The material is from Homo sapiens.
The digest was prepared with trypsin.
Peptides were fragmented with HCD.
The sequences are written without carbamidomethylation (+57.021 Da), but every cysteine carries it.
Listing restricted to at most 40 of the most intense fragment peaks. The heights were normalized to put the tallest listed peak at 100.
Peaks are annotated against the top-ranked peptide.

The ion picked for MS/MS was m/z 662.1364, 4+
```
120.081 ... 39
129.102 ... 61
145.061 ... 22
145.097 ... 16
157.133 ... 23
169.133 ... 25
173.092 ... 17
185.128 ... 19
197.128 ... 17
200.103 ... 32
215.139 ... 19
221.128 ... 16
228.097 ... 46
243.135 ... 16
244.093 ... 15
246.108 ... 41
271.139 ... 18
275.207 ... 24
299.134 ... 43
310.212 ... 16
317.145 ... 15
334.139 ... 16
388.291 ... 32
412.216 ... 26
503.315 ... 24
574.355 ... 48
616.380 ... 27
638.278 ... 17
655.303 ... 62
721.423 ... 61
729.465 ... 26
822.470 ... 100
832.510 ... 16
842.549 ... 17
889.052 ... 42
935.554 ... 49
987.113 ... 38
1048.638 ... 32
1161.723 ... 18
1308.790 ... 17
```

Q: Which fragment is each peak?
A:
120.081 immonium F
129.102 y1-H2O+
145.061 b2+
145.097 int. TA-CO
157.133 int. AL-CO
169.133 int. PV-CO
173.092 int. TA
185.128 int. AL
197.128 int. PV
215.139 int. LT
228.097 b3-H2O+
243.135 int. LE
244.093 int. EN
246.108 b3+
275.207 y2+
299.134 b4-H2O+
310.212 int. PVL
317.145 b4+
334.139 int. FAD
388.291 y3+
412.216 b5-H2O+
503.315 y4+
574.355 y5+
655.303 b7-H2O+
721.423 y6+
822.470 y7+
832.510 y14++
889.052 y15++
935.554 y8+
987.113 y17++
1048.638 y9+
1161.723 y10+
1308.790 y11+

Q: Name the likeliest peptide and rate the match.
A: SGTALENPVLLNKFLLLTFADLKK, high, 99%

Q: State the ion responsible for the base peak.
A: The peak at m/z 822.470 comes from y7+, that is, the last 7 residues (TFADLKK), charge 1+.

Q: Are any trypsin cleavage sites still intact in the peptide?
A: The peptide has 2, after K13 and K23.

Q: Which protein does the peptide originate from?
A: Ubiquitin-like modifier-activating enzyme ATG7 (ATG7, O95352), residues 118 to 141.

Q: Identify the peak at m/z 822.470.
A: m/z 822.470 is due to y7+, that is, the last 7 residues (TFADLKK), charge 1+.